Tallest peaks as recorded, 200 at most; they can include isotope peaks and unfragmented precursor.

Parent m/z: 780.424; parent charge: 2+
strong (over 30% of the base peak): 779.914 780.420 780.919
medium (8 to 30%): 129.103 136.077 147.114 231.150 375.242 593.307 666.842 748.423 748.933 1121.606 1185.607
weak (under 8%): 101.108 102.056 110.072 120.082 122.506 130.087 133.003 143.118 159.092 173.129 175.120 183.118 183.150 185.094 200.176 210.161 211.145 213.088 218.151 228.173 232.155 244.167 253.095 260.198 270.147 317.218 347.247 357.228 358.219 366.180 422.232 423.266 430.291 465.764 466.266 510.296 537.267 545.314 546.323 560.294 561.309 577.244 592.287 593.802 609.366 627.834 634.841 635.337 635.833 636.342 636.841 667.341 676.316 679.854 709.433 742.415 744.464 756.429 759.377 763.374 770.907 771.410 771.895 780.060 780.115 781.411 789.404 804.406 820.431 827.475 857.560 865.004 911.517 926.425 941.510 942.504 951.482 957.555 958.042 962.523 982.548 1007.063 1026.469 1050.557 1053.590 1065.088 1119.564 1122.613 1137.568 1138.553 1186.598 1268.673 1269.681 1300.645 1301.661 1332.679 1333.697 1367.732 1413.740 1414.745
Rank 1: KVFPM(ox)NAFVSYLK (prob. 99%)
Monoisotopic mass: 1558.8218 Da
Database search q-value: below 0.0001
Measured neutral mass: 1558.833 Da
Matched peaks:
y1: 147.114
y2: 260.198
y3: 423.266
y4: 510.296
y5: 609.366
y6: 756.429
y7: 827.475
y8: 941.510
y10: 1185.607
y10++: 593.307
y11: 1332.679
y11++: 666.842
b2: 228.173
b3: 375.242
b7: 804.406
b8: 951.482
b9: 1050.557
b10: 1137.568
b11: 1300.645
b12: 1413.740
y1-H2O: 129.103
y1-NH3: 130.087
y10-CH4SO: 1121.606
y10-CH4SO++: 561.309
y11-CH4SO: 1268.673
y11-CH4SO++: 634.841
b2-H2O: 210.161
b2-NH3: 211.145
b3-H2O: 357.228
b3-NH3: 358.219
b10-H2O: 1119.564
b10-H2O++: 560.294
a1: 101.108
a2: 200.176
a3: 347.247
parent-CH4SO++: 748.423
parent++: 780.420
internal-PM(ox)NAFV: 676.316
F immonium: 120.082
Y immonium: 136.077
y11-CH4SO++ iso1: 635.337
y11-CH4SO++ iso2: 635.833
y11++ iso1: 667.341
parent++ iso1: 780.919
y10-CH4SO iso1: 1122.613
y11-CH4SO iso1: 1269.681
b12 iso1: 1414.745

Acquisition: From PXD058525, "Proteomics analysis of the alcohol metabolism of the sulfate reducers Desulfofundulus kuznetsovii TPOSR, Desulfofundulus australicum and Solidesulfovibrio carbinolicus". Sample conditions: material: cells; genotype: wild type; treatment: electron donor: ethanol; dose: 20 mM; medium: sulfate basal medium with cobalt and vitamin B12; time: mid-exponential phase. The protease here was trypsin. Measured on Orbitrap Exploris 480 (HCD).